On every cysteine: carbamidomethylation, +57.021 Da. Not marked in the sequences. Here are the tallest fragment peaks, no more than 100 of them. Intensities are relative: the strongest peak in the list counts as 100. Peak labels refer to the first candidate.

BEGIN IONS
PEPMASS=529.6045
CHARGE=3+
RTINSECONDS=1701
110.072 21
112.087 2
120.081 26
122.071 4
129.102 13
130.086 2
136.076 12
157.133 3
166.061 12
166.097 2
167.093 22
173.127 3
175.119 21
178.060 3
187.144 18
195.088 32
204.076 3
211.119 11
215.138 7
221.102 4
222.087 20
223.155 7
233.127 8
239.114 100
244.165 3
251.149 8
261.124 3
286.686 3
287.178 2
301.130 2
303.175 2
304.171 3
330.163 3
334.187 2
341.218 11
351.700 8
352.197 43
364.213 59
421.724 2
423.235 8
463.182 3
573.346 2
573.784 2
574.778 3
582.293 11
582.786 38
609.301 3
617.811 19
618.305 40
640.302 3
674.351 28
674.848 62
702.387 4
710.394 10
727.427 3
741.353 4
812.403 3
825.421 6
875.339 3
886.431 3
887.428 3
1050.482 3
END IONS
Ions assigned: 175.119 = y1, 573.346 = y4, 287.178 = y4²⁺, 702.387 = y5, 351.700 = y5²⁺, 582.786 = y9²⁺, 618.305 = y10²⁺, 674.848 = y11²⁺, 239.114 = b2, 352.197 = b3, 423.235 = b4, 886.431 = y7-H2O, 887.428 = y7-NH3, 1050.482 = y8-NH3, 573.784 = y9-H2O²⁺, 609.301 = y10-H2O²⁺, 221.102 = b2-H2O, 334.187 = b3-H2O, 211.119 = a2, 223.155 = int(HL-CO), 233.127 = int(PY-CO), 251.149 = int(HL), 261.124 = int(PY), 463.182 = int(PYSD), 110.072 = imm. H, 112.087 = imm. R-NH3, 136.076 = imm. Y
Best hit: THLAPYSDELRQ[Deamidated]R, probability 0.90
Mods: deamidation on Q12
Calculated mass: 1585.7849 Da
Explained intensity: 55%
Cleavages seen: 6 of 12
Protein match: Apolipoprotein A-I (APOA1, P02647)
Taxon: Homo sapiens
Precursor neutral mass: 1585.792 Da

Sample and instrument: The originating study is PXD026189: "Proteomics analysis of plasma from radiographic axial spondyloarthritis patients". The material is from Homo sapiens. Sample details: material: depleted plasma; treatment: adalimumab; clinical group: axial spondyloarthritis, responder. Digested with trypsin. The mass spectrometer used for acquisition was Q Exactive HF.